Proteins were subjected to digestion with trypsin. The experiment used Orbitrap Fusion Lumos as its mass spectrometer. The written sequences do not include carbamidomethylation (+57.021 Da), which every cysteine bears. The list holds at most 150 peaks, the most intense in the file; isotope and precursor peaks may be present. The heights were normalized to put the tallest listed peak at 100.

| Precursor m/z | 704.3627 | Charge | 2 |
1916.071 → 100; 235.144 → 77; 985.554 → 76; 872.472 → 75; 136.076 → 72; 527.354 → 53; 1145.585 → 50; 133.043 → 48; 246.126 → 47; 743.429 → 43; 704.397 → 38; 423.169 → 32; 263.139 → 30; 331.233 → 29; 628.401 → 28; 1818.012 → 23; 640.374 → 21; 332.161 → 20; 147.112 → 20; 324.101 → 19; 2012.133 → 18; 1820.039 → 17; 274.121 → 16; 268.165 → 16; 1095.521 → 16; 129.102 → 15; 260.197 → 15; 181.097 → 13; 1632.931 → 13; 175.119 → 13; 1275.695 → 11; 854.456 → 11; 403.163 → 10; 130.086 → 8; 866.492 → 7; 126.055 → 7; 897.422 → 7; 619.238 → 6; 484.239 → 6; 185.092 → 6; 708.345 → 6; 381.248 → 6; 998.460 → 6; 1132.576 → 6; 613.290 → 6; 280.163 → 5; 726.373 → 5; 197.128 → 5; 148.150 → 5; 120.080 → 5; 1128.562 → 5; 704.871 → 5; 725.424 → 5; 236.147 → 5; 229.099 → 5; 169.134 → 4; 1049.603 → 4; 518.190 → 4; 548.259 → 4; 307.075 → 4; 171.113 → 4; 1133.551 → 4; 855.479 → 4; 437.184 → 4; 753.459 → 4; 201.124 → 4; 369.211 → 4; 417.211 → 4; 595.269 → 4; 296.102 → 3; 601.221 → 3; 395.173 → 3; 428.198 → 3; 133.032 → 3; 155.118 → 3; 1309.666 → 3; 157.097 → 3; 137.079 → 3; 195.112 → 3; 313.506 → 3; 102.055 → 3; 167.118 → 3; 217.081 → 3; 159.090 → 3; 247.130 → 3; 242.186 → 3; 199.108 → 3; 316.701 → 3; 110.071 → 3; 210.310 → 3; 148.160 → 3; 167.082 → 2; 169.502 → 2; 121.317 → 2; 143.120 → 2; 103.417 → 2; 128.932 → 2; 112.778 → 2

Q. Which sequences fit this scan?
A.
1. VYCLEDTPVALK (near certain)

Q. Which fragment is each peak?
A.
immonium E: 102.055
y1-H2O: 129.102
y1-NH3: 130.086
immonium C(cam): 133.043
immonium Y: 136.076
immonium Y 13C: 137.079
y1: 147.112
internal PV-CO: 169.134
internal VA: 171.113
internal TP-H2O: 181.097
internal PV: 197.128
internal TP: 199.108
internal DT: 217.081
a2: 235.144
a2 13C: 236.147
y2-H2O: 242.186
internal CL-CO: 246.126
internal CL-CO 13C: 247.130
y2: 260.197
b2: 263.139
internal PVA: 268.165
internal CL: 274.121
internal YC: 324.101
y3: 331.233
internal TPVA: 369.211
internal PVAL: 381.248
a3: 395.173
internal CLE: 403.163
b3: 423.169
internal YCL: 437.184
internal CLED: 518.190
y5: 527.354
y6: 628.401
y7-H2O: 725.424
y7: 743.429
y8-H2O: 854.456
y8: 872.472
y9: 985.554
y10-NH3: 1128.562
y10: 1145.585

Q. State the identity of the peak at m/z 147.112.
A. The identity of the m/z 147.112 peak is y1: the last residue (K), charge 1+.

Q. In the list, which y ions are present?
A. y1, y2, y3, y5, y6, y7, y8, y9 and y10.

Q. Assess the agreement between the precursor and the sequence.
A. That is an error of -0.5 ppm, since the calculated m/z is 704.3631.

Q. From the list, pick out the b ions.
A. b2 and b3.